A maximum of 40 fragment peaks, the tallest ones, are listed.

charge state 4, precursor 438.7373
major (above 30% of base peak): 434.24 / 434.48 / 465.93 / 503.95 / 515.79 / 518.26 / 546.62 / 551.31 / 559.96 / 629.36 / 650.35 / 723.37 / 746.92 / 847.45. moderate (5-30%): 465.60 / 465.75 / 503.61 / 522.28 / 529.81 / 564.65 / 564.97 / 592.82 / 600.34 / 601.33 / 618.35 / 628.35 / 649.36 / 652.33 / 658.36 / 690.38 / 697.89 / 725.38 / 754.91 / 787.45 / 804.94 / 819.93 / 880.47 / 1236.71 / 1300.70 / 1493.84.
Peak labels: 465.93 is y12^3 | 754.91 is y13^2 +L | 503.61 is y13^3 | 652.33 is z5 | 723.37 is z6 +A | 618.35 is z10^2 | 690.38 is z12^2 +SG | 746.92 is z13^2 +L | 518.26 is c5 | 787.45 is c7 +RI | 515.79 is c9^2 +SR | 551.31 is c10^2 +A | 629.36 is c11^2 +R | 697.89 is c12^2 +H | 465.60 is c12^3 | 546.62 is c14^3 +NE | 650.35 is y5-H2O | 880.47 is z7+H | 1493.84 is z13+H | 434.24 is parent-H2O^4 | 434.48 is parent-NH3^4 | 503.95 is y13^3+i
Top candidate: QDLSGRISRARHNEL
Confidence: 0.99
PTMs: none
Molecular formula: C71H122N28O24
Theoretical neutral mass: 1750.9187 Da
Bonds covered: 9 of 14
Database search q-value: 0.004
Organism: Homo sapiens

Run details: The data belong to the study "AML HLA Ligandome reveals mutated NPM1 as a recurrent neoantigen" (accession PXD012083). The origin of the sample is Homo sapiens. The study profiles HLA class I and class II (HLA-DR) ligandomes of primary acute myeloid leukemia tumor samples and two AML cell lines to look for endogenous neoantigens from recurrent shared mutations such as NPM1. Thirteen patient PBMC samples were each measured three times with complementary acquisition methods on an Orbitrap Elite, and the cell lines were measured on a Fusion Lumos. Experimental condition: clinical group: acute myeloid leukemia; extract: HLA-bound peptides (immunoprecipitation). The spectra come from peptides that were not subjected to protease digestion. The experiment used EThcD for fragmentation.